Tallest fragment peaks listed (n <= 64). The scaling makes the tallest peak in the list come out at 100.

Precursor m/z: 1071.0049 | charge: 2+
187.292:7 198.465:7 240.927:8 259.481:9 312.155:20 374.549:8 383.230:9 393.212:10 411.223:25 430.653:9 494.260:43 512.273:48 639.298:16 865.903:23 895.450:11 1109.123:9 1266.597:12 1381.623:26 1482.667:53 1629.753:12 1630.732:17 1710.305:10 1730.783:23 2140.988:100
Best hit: (pyro)-QVTVTFTDANGEQKETFDK [0.90]
Modifications: cyclisation to pyroglutamate on the N-terminus
Monoisotopic mass: 2139.9960 Da
Explained intensity: 81%
Bond coverage: 8 of 18
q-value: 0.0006
Protein match: Dihydrolipoyl dehydrogenase (lpdG, Q9I3D1)
Protein positions: 254-272
Protein's organism: Pseudomonas aeruginosa
Observed mass: 2139.995 Da
Residues the ladder does not order: Q1-T3, A9-E12, Q13-K14, E15-K19
Matched peaks: prec = 2140.988, y13 = 1482.667, b5 = 512.273, b5-H2O = 494.260, y12 = 1381.623, b4 = 411.223, y15 = 1730.783, y15^2+ = 865.903, b3 = 312.155, y5 = 639.298, y11 = 1266.597, y7 = 895.450, b4-H2O = 393.212, a4 = 383.230

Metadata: Species: Pseudomonas aeruginosa BWHPSA046. Experimental condition: strain: PAO1; material: total cell lysate; extract: streptavidin enrichment of desthiobiotin-clicked proteins. Digestion: trypsin. Acquisition instrument: Q Exactive Plus. Note that fragments of known charge are reported as if singly charged.